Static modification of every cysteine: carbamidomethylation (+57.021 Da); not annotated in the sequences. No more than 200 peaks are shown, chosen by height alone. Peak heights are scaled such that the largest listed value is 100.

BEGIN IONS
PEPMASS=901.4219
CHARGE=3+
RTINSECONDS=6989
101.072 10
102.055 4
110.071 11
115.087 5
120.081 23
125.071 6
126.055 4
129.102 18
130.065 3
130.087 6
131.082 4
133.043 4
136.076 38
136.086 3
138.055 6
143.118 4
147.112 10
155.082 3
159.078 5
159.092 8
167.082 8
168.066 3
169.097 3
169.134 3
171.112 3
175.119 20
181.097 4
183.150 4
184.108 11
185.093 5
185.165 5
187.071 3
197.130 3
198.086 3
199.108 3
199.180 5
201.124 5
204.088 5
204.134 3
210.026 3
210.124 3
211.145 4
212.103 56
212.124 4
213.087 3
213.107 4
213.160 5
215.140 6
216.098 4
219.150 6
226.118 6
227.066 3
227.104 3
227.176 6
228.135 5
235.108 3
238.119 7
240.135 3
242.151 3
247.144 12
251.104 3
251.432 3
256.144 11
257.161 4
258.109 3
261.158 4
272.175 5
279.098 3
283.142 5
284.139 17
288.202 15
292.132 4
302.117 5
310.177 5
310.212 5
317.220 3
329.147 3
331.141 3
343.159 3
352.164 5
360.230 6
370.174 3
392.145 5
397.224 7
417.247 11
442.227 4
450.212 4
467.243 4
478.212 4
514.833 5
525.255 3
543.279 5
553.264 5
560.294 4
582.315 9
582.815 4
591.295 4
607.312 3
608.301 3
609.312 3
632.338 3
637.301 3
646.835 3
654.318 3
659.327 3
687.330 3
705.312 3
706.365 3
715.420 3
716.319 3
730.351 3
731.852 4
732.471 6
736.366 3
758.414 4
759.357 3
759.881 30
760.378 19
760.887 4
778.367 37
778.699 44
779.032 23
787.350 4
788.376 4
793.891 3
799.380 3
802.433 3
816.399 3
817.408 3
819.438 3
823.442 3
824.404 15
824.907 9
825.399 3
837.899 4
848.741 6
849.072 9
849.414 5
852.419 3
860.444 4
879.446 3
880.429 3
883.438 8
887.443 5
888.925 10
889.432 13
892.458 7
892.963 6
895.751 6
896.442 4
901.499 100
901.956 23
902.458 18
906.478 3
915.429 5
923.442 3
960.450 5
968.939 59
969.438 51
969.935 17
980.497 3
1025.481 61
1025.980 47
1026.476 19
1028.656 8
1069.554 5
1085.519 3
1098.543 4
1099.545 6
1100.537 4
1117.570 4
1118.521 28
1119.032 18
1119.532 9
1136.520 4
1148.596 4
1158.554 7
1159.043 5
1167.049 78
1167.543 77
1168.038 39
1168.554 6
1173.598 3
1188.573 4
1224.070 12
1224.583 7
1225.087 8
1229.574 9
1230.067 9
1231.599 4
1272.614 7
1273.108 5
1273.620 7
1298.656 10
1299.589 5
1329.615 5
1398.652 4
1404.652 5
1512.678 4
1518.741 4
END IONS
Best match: GTPNPWLCEEPEETRGLGFDEIR [almost certain, 99%]
Mods: only the fixed ones | Formula: C117H176N32O40S | Calculated monoisotopic mass: 2701.2442 Da | Precursor mass error: -0.1 ppm | Matched intensity: 49% | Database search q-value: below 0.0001 | From protein: Syntaxin-8 (Stx8, O88983) | Protein positions: 119-141 | Order not fixed by the main ion series: G1-T2, P11-E12, T14-L17, G18-D20
Peaks accounted for: 102.055 = imm(E), 120.081 = imm(F), 131.082 = a2, 133.043 = imm(C(cam)), 143.118 = internal GL-CO, 159.078 = b2, 159.092 = imm(W), 171.112 = internal GL, 175.119 = y1, 181.097 = internal TP-H2O, 184.108 = internal PN-CO, 199.108 = internal TP, 212.103 = internal PN, 213.107 = internal PN iso1, 227.104 = internal EP, 228.135 = a3, 238.119 = b3-H2O, 256.144 = internal PW-CO, 284.139 = internal PW, 288.202 = y2, 352.164 = b4-H2O, 370.174 = b4, 392.145 = internal FDE, 397.224 = internal PWL, 417.247 = y3, 582.315 = y10²⁺, 582.815 = y10²⁺ iso1, 646.835 = y11²⁺, 736.366 = y6, 759.881 = y13²⁺, 760.378 = y13²⁺ iso1, 760.887 = y13²⁺ iso2, 824.404 = y14²⁺, 824.907 = y14²⁺ iso1, 888.925 = y15²⁺, 889.432 = y15²⁺ iso1, 895.751 = prec-NH3³⁺, 968.939 = y16²⁺, 969.438 = y16²⁺ iso1, 969.935 = y16²⁺ iso2, 1025.481 = y17²⁺, 1025.980 = y17²⁺ iso1, 1026.476 = y17²⁺ iso2, 1118.521 = y18²⁺, 1119.032 = y18²⁺ iso1, 1119.532 = y18²⁺ iso2, 1167.049 = y19²⁺, 1167.543 = y19²⁺ iso1, 1168.038 = y19²⁺ iso2, 1224.070 = y20²⁺

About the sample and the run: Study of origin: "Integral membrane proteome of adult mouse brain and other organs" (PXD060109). Derived from Mus musculus. Sample details: genotype: wild type; material: lung; extract: integral membrane fraction (carbonate-extracted); time: adult. Peptides were produced with trypsin as the protease.